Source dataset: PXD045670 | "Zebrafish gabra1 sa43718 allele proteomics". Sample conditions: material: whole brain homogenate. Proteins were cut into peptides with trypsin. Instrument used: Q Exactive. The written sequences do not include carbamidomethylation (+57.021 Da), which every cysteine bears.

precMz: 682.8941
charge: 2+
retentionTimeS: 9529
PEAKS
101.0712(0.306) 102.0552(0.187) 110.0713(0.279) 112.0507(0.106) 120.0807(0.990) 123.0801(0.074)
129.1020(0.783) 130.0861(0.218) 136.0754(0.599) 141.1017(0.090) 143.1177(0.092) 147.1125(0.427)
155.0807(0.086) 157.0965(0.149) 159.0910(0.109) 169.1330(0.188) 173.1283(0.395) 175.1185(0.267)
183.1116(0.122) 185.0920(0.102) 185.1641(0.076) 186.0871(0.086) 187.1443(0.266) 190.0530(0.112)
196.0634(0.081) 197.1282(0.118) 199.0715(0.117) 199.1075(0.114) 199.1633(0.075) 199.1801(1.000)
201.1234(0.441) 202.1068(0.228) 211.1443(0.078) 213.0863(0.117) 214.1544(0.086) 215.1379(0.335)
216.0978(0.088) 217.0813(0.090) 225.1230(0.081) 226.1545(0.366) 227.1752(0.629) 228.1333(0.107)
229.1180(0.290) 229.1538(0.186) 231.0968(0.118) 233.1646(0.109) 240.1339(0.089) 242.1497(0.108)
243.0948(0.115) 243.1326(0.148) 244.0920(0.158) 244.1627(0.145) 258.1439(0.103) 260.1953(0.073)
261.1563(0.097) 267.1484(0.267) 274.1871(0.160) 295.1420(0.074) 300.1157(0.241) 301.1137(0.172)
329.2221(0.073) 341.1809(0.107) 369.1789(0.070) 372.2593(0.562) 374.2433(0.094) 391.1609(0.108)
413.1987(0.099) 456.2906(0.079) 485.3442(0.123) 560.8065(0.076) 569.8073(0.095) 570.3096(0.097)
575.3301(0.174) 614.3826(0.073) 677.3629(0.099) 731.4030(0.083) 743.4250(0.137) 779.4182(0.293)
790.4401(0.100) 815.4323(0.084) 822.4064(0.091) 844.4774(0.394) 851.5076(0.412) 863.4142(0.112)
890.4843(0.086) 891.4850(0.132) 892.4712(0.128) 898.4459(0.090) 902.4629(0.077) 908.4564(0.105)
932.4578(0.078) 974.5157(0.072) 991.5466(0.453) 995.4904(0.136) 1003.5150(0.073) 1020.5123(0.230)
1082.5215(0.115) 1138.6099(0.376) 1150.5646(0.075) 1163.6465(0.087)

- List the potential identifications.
  1. LLFFTEELPKK (secure)

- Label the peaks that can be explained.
  147.1125 -> y1+ | 372.2593 -> y3+ | 485.3442 -> y4+ | 614.3826 -> y5+ | 743.4250 -> y6+ | 844.4774 -> y7+ | 991.5466 -> y8+ | 1138.6099 -> y9+ | 569.8073 -> y9++ | 227.1752 -> b2+ | 374.2433 -> b3+ | 129.1020 -> y1-H2O+ | 130.0861 -> y1-NH3+ | 974.5157 -> y8-NH3+ | 560.8065 -> y9-H2O++ | 199.1801 -> a2+ | 102.0552 -> E immonium | 120.0807 -> F immonium | 570.3096 -> y9++ 13C

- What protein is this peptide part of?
  Carboxylic ester hydrolase (ces2a, Q08BF1), residues 538 to 548 (not unique: other genes encoding it, 1).